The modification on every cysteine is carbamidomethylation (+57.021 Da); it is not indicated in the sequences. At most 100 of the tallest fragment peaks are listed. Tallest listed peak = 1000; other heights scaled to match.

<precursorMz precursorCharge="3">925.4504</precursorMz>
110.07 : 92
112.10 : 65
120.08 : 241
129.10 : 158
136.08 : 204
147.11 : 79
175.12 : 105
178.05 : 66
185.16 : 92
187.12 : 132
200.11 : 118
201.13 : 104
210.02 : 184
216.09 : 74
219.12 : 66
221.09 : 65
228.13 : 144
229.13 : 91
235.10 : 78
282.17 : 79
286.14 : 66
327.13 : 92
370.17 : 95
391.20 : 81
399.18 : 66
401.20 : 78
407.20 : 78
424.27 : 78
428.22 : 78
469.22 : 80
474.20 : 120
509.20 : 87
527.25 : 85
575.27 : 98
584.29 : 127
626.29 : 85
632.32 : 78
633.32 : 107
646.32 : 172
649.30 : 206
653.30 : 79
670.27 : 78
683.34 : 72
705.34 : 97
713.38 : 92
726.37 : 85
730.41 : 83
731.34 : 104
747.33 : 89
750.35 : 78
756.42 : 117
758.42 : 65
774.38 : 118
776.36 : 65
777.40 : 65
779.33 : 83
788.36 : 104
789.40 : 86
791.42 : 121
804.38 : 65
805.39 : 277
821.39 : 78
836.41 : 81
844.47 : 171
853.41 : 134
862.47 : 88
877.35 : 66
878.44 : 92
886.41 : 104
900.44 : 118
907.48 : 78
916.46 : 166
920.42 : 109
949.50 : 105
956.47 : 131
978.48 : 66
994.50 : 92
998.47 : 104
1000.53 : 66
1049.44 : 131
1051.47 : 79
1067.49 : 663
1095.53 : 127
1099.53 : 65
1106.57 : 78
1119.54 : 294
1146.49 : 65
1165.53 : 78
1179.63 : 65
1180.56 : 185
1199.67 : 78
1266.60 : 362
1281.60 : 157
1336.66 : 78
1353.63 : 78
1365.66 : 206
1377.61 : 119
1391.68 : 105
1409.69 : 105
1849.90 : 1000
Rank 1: KINEEVGEGYFVGATIFDGVNQEMK [near certain]
Modified residues: none | Theoretical neutral mass: 2773.3269 Da | Matched intensity: 34% | Backbone bonds with an ion: 13 of 24
Interpreted peaks:
- y1, 147.11
- y3, 407.20
- y5, 649.30
- y7, 805.39
- y8, 920.42
- y9, 1067.49
- y10, 1180.56
- y11, 1281.60
- y13, 1409.69
- y13++, 705.34
- b6, 713.38
- b9, 956.47
- b10, 1119.54
- b11, 1266.60
- b12, 1365.66
- b12++, 683.34
- y1-H2O, 129.10
- y6-NH3, 731.34
- y7-NH3, 788.36
- y13-H2O, 1391.68
- int EVG, 286.14
- imm(F), 120.08
- imm(Y), 136.08

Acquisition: The biological material was derived from Bacillus thuringiensis. Protease: trypsin. Spectra were acquired on TripleTOF 6600.